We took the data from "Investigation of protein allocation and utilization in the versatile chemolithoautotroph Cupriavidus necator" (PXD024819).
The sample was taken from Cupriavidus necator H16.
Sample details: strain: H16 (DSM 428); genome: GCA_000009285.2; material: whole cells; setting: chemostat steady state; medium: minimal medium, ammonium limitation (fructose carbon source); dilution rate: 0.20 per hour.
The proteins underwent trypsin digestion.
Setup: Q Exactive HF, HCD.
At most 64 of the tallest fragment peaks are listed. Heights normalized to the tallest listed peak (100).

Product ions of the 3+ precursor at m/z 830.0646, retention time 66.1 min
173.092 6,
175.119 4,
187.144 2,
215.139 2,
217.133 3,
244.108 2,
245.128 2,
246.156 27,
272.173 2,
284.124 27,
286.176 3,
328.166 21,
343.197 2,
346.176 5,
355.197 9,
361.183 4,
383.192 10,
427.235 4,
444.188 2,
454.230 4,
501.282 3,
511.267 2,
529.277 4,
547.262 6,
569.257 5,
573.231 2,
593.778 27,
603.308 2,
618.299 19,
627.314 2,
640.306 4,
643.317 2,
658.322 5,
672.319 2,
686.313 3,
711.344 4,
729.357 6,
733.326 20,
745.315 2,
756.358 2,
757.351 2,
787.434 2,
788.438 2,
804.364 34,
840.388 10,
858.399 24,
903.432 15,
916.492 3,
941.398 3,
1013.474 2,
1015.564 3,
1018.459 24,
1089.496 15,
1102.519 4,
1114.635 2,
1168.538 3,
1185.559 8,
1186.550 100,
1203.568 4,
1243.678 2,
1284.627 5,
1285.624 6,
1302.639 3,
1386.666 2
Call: TALGWEAEPFTVPADVADAWDAR, high, 99%
PTMs: none
Theoretical neutral mass: 2487.1707 Da
Mass error: +0.5 ppm
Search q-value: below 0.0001
Observed mass: 2487.172 Da
Fragment matches:
b2: 173.092
y1: 175.119
int(PF-CO): 217.133
int(GW): 244.108
int(PF): 245.128
y2: 246.156
int(PAD): 284.124
b3: 286.176
int(PFT-H2O): 328.166
b4: 343.197
int(PFT): 346.176
y3: 361.183
int(VPAD): 383.192
int(GWEA): 444.188
int(PADVA): 454.230
a5: 501.282
b5-H2O: 511.267
b5: 529.277
y4: 547.262
int(PADVAD): 569.257
y11 2+: 593.778
y5: 618.299
b6-H2O: 640.306
y12 2+: 643.317
b6: 658.322
b7-H2O: 711.344
b7: 729.357
y6: 733.326
y7: 804.364
b8-H2O: 840.388
b8: 858.399
y8: 903.432
y9: 1018.459
y10: 1089.496
b10: 1102.519
y11-H2O: 1168.538
b11-H2O: 1185.559
y11: 1186.550
b11: 1203.568
b12-H2O: 1284.627
y12: 1285.624
b12: 1302.639
y13: 1386.666